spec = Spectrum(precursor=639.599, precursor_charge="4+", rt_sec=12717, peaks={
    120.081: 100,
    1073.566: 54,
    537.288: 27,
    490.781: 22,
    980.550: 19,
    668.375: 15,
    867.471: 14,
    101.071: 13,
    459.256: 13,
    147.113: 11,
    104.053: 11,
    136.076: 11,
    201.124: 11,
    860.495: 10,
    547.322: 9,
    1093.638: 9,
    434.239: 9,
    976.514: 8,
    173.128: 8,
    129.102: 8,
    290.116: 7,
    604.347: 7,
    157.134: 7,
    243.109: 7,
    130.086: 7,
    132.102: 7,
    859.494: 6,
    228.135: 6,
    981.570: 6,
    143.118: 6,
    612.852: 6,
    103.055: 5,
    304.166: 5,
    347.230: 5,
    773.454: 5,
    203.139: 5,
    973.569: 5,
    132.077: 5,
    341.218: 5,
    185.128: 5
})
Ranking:
1) LSQERPGVLLNQFPC(cam)ENLLTVK (confidence 90%)
Modifications: carbamidomethylation on C15
Calculated mass: 2554.3577 Da
Bonds covered: 10 of 21
From protein: Tubulin--tyrosine ligase-like protein 12 (TTLL12, Q14166)
Neutral mass: 2554.367 Da
Order not shown by the fragments: L1-S2, Q3-V8, C15-L19, T20-V21
Identified fragments: imm Q (101.071); imm F (120.081); y1-H2O (129.102); y1-NH3 (130.086); y1 (147.113); a2 (173.128); b2 (201.124); int. LN (228.135); int. NQ (243.109); int. LLN (341.218); y3 (347.230); b8++ (434.239); b9++ (490.781); y9++ (537.288); b10++ (547.322); b11++ (604.347); b12++ (668.375); b8 (867.471); y8 (976.514); b9 (980.550); y9 (1073.566); b10 (1093.638)

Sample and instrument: The sample was taken from Homo sapiens. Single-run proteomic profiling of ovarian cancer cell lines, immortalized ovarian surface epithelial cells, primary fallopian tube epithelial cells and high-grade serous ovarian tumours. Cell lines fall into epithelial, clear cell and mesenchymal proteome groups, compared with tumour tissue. Recorded for this sample: material: cell line; strain: IOSE7576. Peptides were generated by digestion with trypsin. How were the ions fragmented? By HCD.